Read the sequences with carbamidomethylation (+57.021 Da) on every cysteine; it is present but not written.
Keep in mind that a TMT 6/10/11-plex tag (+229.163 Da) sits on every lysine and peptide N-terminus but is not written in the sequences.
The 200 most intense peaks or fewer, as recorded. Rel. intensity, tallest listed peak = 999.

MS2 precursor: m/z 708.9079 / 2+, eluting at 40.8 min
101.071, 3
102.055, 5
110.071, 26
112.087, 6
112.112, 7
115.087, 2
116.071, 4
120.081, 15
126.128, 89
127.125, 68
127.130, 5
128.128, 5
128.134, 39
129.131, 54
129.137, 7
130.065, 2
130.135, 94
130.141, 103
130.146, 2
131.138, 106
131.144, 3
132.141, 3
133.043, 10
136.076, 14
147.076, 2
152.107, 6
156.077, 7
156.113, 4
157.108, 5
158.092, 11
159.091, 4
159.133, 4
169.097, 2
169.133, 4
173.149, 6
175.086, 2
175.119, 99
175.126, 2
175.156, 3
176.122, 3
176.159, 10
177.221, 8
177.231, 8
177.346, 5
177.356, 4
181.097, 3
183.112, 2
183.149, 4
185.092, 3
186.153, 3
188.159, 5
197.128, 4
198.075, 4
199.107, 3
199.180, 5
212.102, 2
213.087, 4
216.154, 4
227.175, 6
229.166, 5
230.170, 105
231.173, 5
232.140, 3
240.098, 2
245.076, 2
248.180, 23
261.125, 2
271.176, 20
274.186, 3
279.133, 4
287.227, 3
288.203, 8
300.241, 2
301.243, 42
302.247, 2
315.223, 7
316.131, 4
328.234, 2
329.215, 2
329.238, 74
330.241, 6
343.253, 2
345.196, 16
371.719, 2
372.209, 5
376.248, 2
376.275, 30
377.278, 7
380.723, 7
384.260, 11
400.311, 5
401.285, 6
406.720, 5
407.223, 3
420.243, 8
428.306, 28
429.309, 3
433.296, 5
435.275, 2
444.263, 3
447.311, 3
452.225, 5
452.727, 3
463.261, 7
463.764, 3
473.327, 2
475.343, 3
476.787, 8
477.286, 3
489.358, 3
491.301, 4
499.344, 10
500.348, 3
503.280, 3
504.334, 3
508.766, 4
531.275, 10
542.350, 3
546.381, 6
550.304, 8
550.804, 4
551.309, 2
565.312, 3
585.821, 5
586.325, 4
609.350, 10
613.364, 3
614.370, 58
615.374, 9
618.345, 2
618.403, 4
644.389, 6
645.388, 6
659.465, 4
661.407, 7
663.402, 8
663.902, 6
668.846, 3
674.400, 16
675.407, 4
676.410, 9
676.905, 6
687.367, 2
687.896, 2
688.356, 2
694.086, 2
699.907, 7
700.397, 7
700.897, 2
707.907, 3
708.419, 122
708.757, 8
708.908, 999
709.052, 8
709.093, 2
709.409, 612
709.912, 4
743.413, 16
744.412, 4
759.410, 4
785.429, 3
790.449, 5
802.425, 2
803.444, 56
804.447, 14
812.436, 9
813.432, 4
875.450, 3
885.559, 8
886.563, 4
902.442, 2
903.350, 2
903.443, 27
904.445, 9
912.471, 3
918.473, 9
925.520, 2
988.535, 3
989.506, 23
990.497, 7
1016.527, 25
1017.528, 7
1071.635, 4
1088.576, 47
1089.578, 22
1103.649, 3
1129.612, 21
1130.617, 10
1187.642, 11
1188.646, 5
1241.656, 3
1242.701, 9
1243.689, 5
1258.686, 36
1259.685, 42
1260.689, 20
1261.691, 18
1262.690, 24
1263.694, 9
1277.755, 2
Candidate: VVADECILLR
Match confidence: 99%
Precursor mass error: +0.2 ppm | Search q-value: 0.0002 | Source protein: Amidohydrolase (DQK91_04475, A0A6P1ZLE3) | Position in protein: 10-19 | Neutral mass: 1415.801 Da | Residues whose order the peaks leave open: none
Peaks accounted for: 708.908 = p 2+, 709.409 = p 2+ isotope, 131.138 = reporter, 230.170 = tag ion, 130.141 = reporter, 175.119 = y1, 130.135 = reporter, 126.128 = reporter, 329.238 = b1, 127.125 = reporter, 614.370 = b4, 803.444 = y6, 129.131 = reporter, 1088.576 = y9, 301.243 = a1, 128.134 = reporter, 428.306 = b2, 903.443 = b6, 1016.527 = b7, 989.506 = y8, 1089.578 = y9 isotope, 1129.612 = b8, 271.176 = y2-NH3, 743.413 = b5, 674.400 = y5, 804.447 = y6 isotope, 384.260 = y3-NH3, 158.092 = y1-NH3, 499.344 = b3, 133.043 = immonium C(cam), 1130.617 = b8 isotope, 615.374 = b4 isotope, 918.473 = y7, 904.445 = b6 isotope, 1242.701 = b9, 288.203 = y2, 1017.528 = b7 isotope, 129.137 = reporter, 700.397 = p-NH3 2+, 699.907 = p-H2O 2+, 112.087 = immonium R-NH3, 401.285 = y3, 330.241 = b1 isotope, 227.175 = internal IL, 157.108 = y1-H2O, 102.055 = immonium E, 231.173 = tag ion isotope, 400.311 = a2, 127.130 = reporter, 199.180 = internal IL-CO, 128.128 = reporter, 709.912 = p 2+ 2nd isotope, 675.407 = y5 isotope, 744.412 = b5 isotope, 875.450 = a6, 176.122 = y1 isotope, 988.535 = a7, 131.144 = reporter, 132.141 = reporter isotope, 429.309 = b2 isotope, 785.429 = y6-H2O, 500.348 = b3 isotope, 302.247 = a1 isotope, 245.076 = internal DE, 130.146 = reporter, 700.897 = p-NH3 2+ isotope

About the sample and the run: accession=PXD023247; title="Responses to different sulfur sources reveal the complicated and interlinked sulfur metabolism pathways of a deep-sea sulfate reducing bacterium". Sample species: Oceanidesulfovibrio marinus. Sample conditions: run type: fraction series; strain: CS1; material: cells. The digest was prepared with trypsin. The fragmentation method was HCD, and the measurements were made on Q Exactive Plus.